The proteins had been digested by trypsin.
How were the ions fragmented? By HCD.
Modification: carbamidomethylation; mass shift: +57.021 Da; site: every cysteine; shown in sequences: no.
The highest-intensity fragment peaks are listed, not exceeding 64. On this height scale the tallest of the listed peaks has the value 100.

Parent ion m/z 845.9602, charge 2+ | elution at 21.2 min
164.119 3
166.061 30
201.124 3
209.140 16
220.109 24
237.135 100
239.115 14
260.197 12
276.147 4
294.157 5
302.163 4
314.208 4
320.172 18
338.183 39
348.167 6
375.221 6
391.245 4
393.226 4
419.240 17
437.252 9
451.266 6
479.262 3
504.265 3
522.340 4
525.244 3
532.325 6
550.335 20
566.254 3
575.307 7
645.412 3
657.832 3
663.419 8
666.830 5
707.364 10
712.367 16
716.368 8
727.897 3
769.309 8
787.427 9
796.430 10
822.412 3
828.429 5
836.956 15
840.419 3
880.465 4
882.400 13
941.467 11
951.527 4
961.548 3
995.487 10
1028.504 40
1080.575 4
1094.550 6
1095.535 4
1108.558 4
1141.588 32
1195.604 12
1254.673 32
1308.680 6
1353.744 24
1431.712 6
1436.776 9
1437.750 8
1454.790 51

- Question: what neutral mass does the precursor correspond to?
  1689.906 Da, from (m/z − 1.00728) × 2.

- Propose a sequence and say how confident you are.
  VHTVLISTQHAEDIK [near certain, 99%]

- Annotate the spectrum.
  y2 +IK 260.20; y3 +D 375.22; y4 +E 504.27; y5 +A 575.31; y6 +H 712.37; y7 +Q 840.42; y8 +T 941.47; y9 +S 1028.50; y10 +I 1141.59; y11 +L 1254.67; y12 +V 1353.74; y13 +T 1454.79; y13 2+ 727.90; y14 2+ +H 796.43; b2 +VH 237.14; b3 +T 338.18; b4 +V 437.25; b5 +L 550.34; b6 +I 663.42; b13 1431.71; b13 2+ 716.37; y7-H2O 822.41; y13-H2O 1436.78; y13-NH3 1437.75; y14-H2O 2+ 787.43; b3-H2O 320.17; b4-H2O 419.24; b5-H2O 532.33; b6-H2O 645.41; b9-H2O 961.55; b13-H2O 2+ 707.36; a2 209.14; a5 522.34; precursor-H2O 2+ 836.96; int TV 201.12; int HT 239.12; int TVL 314.21; int HTVL 451.27

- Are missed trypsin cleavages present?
  No missed sites.